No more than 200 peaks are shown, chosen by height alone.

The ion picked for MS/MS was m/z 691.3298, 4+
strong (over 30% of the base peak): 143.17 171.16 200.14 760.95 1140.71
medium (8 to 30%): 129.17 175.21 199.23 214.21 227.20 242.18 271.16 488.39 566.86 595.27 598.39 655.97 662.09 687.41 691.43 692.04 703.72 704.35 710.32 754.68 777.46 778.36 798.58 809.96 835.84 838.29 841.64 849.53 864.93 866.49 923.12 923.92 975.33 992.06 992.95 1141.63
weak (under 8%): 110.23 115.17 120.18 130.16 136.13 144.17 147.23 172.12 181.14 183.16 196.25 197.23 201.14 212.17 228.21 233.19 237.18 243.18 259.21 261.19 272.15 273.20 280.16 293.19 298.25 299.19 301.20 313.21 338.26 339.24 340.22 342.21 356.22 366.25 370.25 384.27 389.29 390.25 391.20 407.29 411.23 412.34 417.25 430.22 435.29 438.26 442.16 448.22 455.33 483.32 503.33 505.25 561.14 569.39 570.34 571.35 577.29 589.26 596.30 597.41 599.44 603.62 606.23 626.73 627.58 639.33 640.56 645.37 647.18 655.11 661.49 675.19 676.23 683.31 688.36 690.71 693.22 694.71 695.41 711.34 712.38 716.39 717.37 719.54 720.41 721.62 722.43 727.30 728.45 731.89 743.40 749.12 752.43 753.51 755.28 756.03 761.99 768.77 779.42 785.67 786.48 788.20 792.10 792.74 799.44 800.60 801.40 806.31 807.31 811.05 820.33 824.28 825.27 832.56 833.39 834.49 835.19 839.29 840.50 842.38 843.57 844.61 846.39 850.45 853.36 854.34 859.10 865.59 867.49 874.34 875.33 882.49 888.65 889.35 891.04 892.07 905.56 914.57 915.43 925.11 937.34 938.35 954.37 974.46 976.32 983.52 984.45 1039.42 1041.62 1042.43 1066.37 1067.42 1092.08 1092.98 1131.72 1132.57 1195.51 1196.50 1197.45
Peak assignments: 120.18 is imm. F, 136.13 is imm. Y, 143.17 is a2, 171.16 is b2, 175.21 is y1, 214.21 is a3, 242.18 is b3, 370.25 is b4, 448.22 is y4, 483.32 is b5, 488.39 is y8++, 595.27 is y5, 596.30 is y5 isotope, 598.39 is y10++, 703.72 is y12++, 710.32 is y6, 711.34 is y6 isotope, 760.95 is y19+++, 777.46 is y13++, 798.58 is y20+++, 838.29 is y7, 839.29 is y7 isotope, 864.93 is y22+++, 975.33 is y8, 976.32 is y8 isotope, 992.06 is y16++, 1140.71 is y19++, 1195.51 is y10, 1196.50 is y10 isotope
Sequences that fit: {"VAAQIPTVHYEFPNGYHQDFGSER": "99%"}
PTMs: none | Molecular formula: C125H176N34O38 | Theoretical neutral mass: 2761.2885 Da | Explained intensity: 34% | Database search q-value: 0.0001 | Protein: Brahma associated protein 55kD (Bap55, Q7K012) | Residues: 283-306 | Protein's organism: Drosophila melanogaster | Measured neutral mass: 2761.290 Da

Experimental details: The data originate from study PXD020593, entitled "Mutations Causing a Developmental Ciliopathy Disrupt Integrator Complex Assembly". Organisms in this study: Drosophila melanogaster and Homo sapiens. Sample conditions: strain: S2. Enzyme used for proteolysis: trypsin. Run on Orbitrap Fusion. Fragment m/z values are accurate only to about 0.5.